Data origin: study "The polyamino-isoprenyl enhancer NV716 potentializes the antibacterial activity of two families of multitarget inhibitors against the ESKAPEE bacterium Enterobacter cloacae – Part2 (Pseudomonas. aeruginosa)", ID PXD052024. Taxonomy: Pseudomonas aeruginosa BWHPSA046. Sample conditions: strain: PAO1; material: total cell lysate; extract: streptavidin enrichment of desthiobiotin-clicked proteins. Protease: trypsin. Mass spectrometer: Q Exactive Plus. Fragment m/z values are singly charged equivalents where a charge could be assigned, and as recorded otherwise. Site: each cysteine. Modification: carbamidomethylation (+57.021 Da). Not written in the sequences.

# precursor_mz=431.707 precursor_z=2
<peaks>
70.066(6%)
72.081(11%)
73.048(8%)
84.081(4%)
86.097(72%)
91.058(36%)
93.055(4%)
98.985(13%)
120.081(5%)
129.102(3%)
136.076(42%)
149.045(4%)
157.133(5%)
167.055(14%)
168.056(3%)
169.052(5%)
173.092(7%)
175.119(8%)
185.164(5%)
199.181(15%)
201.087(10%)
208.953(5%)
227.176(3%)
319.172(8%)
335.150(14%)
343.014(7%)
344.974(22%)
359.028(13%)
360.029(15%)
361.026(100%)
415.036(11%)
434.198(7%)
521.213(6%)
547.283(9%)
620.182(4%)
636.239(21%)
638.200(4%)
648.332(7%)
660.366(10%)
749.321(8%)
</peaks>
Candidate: ILDADCR (firm, 99%)
PTMs: only the fixed ones
Molecular formula: C34H59N11O13S
Intensity explained: 27%
Bond coverage: 5 of 6
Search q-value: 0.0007
From protein: Acetyl-coenzyme A synthetase 2 (acsA2, Q9HV66)
Protein positions: 174-180
Taxon: Pseudomonas aeruginosa
Annotated peaks: Imm-L/I at 86.097 | y5 at 636.239 | a2 at 199.181 | y2 at 335.150 | y6 at 749.321 | y1 at 175.119 | y4 at 521.213 | b2 at 227.176